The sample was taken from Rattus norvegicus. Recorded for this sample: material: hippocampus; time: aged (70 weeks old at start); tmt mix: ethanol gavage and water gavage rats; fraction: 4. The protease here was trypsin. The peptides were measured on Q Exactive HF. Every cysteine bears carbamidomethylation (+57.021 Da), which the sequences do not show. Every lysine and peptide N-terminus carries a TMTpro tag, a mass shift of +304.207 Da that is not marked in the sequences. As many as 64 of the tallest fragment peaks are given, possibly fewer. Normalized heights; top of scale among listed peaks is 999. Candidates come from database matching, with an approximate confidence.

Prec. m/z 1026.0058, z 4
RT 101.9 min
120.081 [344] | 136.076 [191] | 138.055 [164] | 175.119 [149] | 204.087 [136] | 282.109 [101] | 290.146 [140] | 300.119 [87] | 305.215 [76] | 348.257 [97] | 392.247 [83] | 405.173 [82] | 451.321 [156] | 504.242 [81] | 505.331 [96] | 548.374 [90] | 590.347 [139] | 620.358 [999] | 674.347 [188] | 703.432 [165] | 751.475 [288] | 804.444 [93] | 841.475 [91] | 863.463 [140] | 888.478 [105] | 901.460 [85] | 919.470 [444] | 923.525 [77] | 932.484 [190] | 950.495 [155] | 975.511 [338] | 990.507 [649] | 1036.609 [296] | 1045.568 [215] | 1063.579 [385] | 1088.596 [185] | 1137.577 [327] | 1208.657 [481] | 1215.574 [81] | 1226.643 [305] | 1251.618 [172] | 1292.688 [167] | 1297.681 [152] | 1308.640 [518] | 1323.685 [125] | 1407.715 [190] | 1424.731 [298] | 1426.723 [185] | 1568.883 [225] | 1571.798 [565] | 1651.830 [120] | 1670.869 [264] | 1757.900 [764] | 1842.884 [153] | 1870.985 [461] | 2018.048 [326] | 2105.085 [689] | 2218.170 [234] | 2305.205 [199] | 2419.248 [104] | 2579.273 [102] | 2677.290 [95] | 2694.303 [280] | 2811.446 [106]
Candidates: {"SLDPSDAFNGVDCNSLSFLSVFTDGDLGDSGKR": "99%"}
Elemental formula: C164[13C]14H276N42[15N]4O62S; Calculated monoisotopic mass: 4099.9930 Da; Precursor mass error: +0.3 ppm; Matched intensity: 67%; Observed mass: 4099.994 Da; Order not shown by the fragments: P4-S5, G25-D26, G28-D29, S30-K32
Fragment annotation:
120.08: imm(F)
175.12: y1
282.11: DPS-H2O internal
300.12: DPS internal
305.22: cleaved tag
392.25: b1
505.33: b2
620.36: b3
751.48: y4
804.44: b5
901.46: b6-H2O
919.47: b6
923.53: y6
990.51: b7
1036.61: y7
1137.58: b8
1208.66: y9
1251.62: b9
1308.64: b10
1323.69: y10
1407.72: b11
1424.73: y11
1571.80: y12
1670.87: y13
1757.90: y14
1870.99: y15
2018.05: y16
2105.09: y17
2218.17: y18
2305.21: y19
2419.25: y20
2579.27: y21
2677.29: b22
2694.30: y22